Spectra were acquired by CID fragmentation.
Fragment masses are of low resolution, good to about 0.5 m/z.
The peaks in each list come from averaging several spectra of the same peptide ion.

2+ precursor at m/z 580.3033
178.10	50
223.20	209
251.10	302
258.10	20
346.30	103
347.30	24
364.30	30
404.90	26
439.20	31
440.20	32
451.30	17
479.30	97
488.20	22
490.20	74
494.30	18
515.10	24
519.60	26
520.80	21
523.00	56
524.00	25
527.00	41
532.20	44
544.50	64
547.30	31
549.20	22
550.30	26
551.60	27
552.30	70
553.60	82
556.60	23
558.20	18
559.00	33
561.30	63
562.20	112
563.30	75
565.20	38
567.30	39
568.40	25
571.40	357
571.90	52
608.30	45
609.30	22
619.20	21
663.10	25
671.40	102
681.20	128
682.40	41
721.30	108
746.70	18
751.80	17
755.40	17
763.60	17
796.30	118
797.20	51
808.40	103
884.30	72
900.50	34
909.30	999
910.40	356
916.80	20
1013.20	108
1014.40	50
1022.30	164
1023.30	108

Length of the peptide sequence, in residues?
Its length is 9 residues.

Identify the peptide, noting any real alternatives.
HILDEIYEK (confidence 99%)

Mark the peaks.
439.20 y3 +YEK; 552.30 y4 +I; 681.20 y5 +E; 796.30 y6 +D; 909.30 y7 +L; 1022.30 y8 +I; 251.10 b2 +HI; 364.30 b3 +L; 479.30 b4 +D; 608.30 b5 +E; 721.30 b6 +I; 884.30 b7 +Y; 1013.20 b8 +E; 346.30 b3-H2O; 223.20 a2; 571.40 p-H2O 2+; 609.30 b5 M+1; 797.20 y6 M+1; 910.40 y7 M+1; 1023.30 y8 M+1

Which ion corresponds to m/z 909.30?
m/z 909.30 represents y7, namely the last 7 residues (LDEIYEK), charge 1+.